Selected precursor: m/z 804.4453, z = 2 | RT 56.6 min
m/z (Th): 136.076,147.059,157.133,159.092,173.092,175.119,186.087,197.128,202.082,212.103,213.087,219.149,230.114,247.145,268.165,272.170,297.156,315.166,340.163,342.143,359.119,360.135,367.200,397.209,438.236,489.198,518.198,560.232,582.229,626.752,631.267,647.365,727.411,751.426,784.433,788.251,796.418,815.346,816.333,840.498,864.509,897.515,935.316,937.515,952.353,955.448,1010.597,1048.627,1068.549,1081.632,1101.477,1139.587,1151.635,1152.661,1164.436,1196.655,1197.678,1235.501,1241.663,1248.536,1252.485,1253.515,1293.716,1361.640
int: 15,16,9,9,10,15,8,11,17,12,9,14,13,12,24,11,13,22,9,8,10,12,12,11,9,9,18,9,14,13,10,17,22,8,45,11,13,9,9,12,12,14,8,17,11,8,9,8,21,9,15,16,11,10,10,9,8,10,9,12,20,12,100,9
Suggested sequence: NSLPDALLPNLLD[+57.0215]R 0.70
Precursor neutral mass: 1606.876 Da
Fragment assignments: 1293.716 (y11) | 784.433 (y6) | 315.166 (b3) | 647.365 (y11(2+)) | 202.082 (b2) | 175.119 (y1) | 897.515 (y7) | 297.156 (b3-18) | 397.209 (internal LPDA) | 1196.655 (y10) | 1010.597 (y8) | 1081.632 (y9)

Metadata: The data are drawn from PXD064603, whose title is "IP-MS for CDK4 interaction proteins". Taxon: Homo sapiens. The sample: strain: HEK-293T; material: cells; genotype: Flag-CDK4 overexpression; treatment: anti-Flag immunoprecipitation; time: 48 h after transfection; extract: Flag M2-agarose pull-down, SDS-PAGE. Enzyme used for proteolysis: trypsin. Spectra from Orbitrap Fusion Lumos, fragmentation method HCD.